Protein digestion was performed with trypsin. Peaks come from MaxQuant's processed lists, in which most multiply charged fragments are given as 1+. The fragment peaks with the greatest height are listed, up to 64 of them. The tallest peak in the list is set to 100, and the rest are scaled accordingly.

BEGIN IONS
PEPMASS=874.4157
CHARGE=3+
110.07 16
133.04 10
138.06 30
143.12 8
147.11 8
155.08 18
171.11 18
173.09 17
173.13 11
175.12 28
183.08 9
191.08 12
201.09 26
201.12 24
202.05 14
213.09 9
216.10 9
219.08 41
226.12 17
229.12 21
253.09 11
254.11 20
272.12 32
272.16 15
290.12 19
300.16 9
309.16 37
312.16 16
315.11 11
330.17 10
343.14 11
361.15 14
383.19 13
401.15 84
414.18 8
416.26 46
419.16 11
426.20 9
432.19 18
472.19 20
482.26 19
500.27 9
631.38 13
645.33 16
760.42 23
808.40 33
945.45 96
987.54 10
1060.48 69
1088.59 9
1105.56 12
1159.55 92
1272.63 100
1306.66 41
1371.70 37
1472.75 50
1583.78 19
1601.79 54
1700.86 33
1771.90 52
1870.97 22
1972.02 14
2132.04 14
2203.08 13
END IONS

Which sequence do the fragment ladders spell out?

The precursor appears at m/z 874.4157 with charge 3+; its neutral mass is 2620.225 Da.

y ladder (C-terminus first), start = water + proton (19.018):
y1 175.12: +156.10 = R
y3 416.26: +241.14 = a gap that may be L/I + Q (this step gives no order)
y5 645.33: +229.07 = a gap that may be D + N (this step gives no order)
y6 808.40: +163.07 = Y
y7 945.45: +137.05 = H
y8 1060.48: +115.03 = D
y9 1159.55: +99.07 = V
y10 1272.63: +113.08 = L/I
y11 1371.70: +99.07 = V
y12 1472.75: +101.05 = T
y13 1601.79: +129.04 = E
y14 1700.86: +99.07 = V
y15 1771.90: +71.04 = A
y16 1870.97: +99.07 = V
y17 1972.02: +101.05 = T
y18 2132.04: +160.02 = C(+57.02)
y19 2203.08: +71.04 = A
Beyond the last y ion, up to the whole peptide (MH+): 418.15 = residues left unassigned

b series from the N-terminal end, starting value H+ (1.007):
b2 201.09: +200.08 = a gap that may be A + E (this step gives no order)
b3 272.12: +71.03 = A
b4 419.16: +147.04 = M(+15.99)

Partial sequence: {200.08}AM[Oxidation]AC[Carbamidomethyl]TVAVETVLVDHY{229.07}{241.14}R. L is written for L/I.

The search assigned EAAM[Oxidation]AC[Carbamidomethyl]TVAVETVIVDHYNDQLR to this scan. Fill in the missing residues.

The gap of 200.08 is EA, calculated 200.080.
The gap of 229.07 is ND, calculated 229.070.
The gap of 241.14 is QL, calculated 241.143.
The whole peptide comes to 2620.226 Da, against 2620.225 measured.

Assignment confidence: very high
Peak annotations:
m/z 110.07: imm H
m/z 133.04: imm C(cam)
m/z 143.12: int(VA-CO)
m/z 171.11: int(VA)
m/z 173.09: a2
m/z 173.13: int(TV-CO)
m/z 175.12: y1
m/z 183.08: b2-H2O
m/z 191.08: int(AM[Oxidation]-CO)
m/z 201.09: b2
m/z 201.12: int(TV)
m/z 219.08: int(AM[Oxidation])
m/z 229.12: int(VE)
m/z 253.09: int(DH)
m/z 254.11: b3-H2O
m/z 272.12: b3
m/z 272.16: int(TVA)
m/z 290.12: int(AAM[Oxidation])
m/z 300.16: int(AVE)
m/z 312.16: int(VET-H2O)
m/z 330.17: int(VET)
m/z 343.14: int(C[Carbamidomethyl]TV-H2O)
m/z 361.15: int(C[Carbamidomethyl]TV)
m/z 401.15: b4-H2O
m/z 416.26: y3
m/z 419.16: b4
m/z 426.20: b5-CH4SO
m/z 432.19: int(AC[Carbamidomethyl]TV)
m/z 472.19: b5-H2O
m/z 645.33: y5
m/z 808.40: y6
m/z 945.45: y7
m/z 1060.48: y8
m/z 1159.55: y9
m/z 1272.63: y10
m/z 1371.70: y11
m/z 1472.75: y12
m/z 1583.78: y13-H2O
m/z 1601.79: y13
m/z 1700.86: y14
m/z 1771.90: y15
m/z 1870.97: y16
m/z 1972.02: y17
m/z 2132.04: y18
m/z 2203.08: y19